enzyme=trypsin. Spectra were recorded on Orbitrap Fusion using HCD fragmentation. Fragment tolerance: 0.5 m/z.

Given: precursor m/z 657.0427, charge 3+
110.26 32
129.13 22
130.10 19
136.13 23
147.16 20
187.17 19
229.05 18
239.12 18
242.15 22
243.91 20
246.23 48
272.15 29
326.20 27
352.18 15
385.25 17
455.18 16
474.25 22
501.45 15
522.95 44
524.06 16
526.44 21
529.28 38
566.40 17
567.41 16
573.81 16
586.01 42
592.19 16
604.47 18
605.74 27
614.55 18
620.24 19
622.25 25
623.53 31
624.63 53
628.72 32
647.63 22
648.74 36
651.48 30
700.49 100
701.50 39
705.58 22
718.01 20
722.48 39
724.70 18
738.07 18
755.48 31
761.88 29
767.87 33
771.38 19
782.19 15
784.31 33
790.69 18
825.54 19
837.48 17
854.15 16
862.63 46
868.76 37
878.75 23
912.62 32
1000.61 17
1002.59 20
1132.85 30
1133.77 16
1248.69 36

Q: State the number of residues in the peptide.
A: A total of 18 residues.

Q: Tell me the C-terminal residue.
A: K = lysine.

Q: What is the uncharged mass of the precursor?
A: 1968.106 Da. Working: subtract the proton mass 1.00728 from the m/z, then multiply by 3.

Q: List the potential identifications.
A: TLGLHTVPVTLHPEVEVK - very strong

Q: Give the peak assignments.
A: 110.26 -> imm. H; 129.13 -> y1-H2O; 147.16 -> y1; 187.17 -> a2; 246.23 -> y2; 272.15 -> b3; 385.25 -> b4; 474.25 -> y4; 501.45 -> b10-H2O++; 526.44 -> y9++; 529.28 -> y14+++; 586.01 -> y16+++; 623.53 -> b6 or y17+++; 624.63 -> y11++; 651.48 -> prec-H2O+++; 700.49 -> y6; 701.50 -> y6 13C; 722.48 -> b7; 724.70 -> y13++; 837.48 -> y7; 862.63 -> b16++; 1132.85 -> b11; 1133.77 -> b11 13C